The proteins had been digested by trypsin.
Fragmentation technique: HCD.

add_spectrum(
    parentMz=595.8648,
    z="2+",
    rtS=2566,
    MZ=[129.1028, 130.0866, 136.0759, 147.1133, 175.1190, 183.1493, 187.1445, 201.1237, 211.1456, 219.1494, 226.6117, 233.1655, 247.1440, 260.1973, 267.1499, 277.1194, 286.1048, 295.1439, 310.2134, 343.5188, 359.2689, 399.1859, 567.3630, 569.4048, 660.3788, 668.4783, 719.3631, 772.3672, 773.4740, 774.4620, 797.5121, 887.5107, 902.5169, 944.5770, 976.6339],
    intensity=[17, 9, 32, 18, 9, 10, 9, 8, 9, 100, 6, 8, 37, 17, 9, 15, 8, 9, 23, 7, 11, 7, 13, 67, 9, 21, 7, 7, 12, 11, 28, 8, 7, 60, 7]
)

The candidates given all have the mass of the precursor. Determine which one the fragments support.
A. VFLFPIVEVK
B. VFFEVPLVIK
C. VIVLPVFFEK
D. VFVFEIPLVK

Candidate B.

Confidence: 99%
Ions assigned: y1 (147.11); y2 (260.20); y3 (359.27); y5 (569.40); y6 (668.48); y7 (797.51); y8 (944.58); b2 (247.14); y1-18 (129.10); y1-17 (130.09); a2 (219.15); internal PL-28 (183.15); internal PL (211.15); internal FF-28 (267.15); internal FE (277.12); internal FF (295.14); internal VPL (310.21)